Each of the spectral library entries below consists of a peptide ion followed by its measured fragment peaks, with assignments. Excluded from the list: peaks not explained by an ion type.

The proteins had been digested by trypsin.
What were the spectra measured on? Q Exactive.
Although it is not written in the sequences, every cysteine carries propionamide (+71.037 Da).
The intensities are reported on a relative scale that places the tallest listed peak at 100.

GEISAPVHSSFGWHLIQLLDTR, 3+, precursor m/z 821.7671
110.072   51% (imm H)
120.081   13% (imm F)
159.076   12% (a2)
159.092   12% (imm W)
169.097   8% (internal-AP)
169.134   12% (internal-PV-CO)
175.119   14% (y1)
187.072   30% (b2)
197.129   13% (internal-PV)
201.124   10% (internal-IS)
242.150   5% (internal-IQ)
272.162   6% (a3)
276.167   100% (y2)
300.156   11% (b3)
334.188   7% (internal-PVH)
369.177   10% (b4-H2O)
387.189   10% (b4)
391.195   6% (y3)
504.274   6% (y4)
554.832   6% (y9²⁺)
617.365   10% (y5)
745.422   23% (y6)
746.852   10% (b14²⁺)
836.948   9% (y14²⁺)
858.506   34% (y7)
896.468   5% (y15-H2O²⁺)
905.474   21% (y15²⁺)
971.591   23% (y8)
1003.536   28% (y17²⁺)
1082.575   11% (y19²⁺)
1108.657   13% (y9)
1351.750   6% (y11)
1355.647   6% (b13)
1672.888   5% (y14)
How sure: near certain

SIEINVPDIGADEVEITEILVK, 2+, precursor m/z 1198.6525
173.129   44% (a2)
186.124   12% (internal-NV-CO)
197.129   11% (internal-VP)
201.124   58% (b2)
213.087   14% (internal-PD)
214.119   16% (internal-NV)
215.140   9% (internal-IT)
225.123   11% (internal-IE-H2O)
228.135   23% (internal-IN)
243.134   16% (internal-IE)
246.182   6% (y2)
312.155   15% (b3-H2O)
326.171   10% (internal-PDI)
327.205   11% (internal-INV)
330.166   100% (b3)
339.167   27% (internal-EIN-H2O)
357.177   39% (internal-EIN)
359.266   10% (y3)
415.256   7% (a4)
425.241   11% (b4-H2O)
443.250   27% (b4)
456.246   16% (internal-EINV)
472.349   9% (y4)
539.282   16% (b5-H2O)
540.271   14% (b5-NH3)
557.294   29% (b5)
569.254   11% (internal-PDIGAD)
638.352   16% (b6-H2O)
639.342   14% (b6-NH3)
656.362   53% (b6)
702.440   17% (y6)
815.529   10% (y7)
870.969   15% (y16²⁺)
1172.681   9% (y10)
1287.708   7% (y11)
1358.741   7% (y12)
1415.766   29% (y13)
1528.850   12% (y14)
1740.934   99% (y16)
How sure: near certain

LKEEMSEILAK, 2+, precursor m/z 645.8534
129.102   100% (y1-H2O)
130.087   7% (y1-NH3)
147.113   14% (y1)
200.140   12% (y2-H2O)
201.124   6% (y2-NH3)
218.150   12% (y2)
225.160   5% (b2-NH3)
242.187   10% (b2)
331.235   10% (y3)
427.257   3% (internal-EILA)
444.318   5% (y4)
589.311   14% (y10²⁺)
660.396   6% (y6)
791.434   6% (y7)
847.391   7% (b7)
920.478   11% (y8)
960.470   5% (b8)
1049.520   31% (y9)
How sure: near certain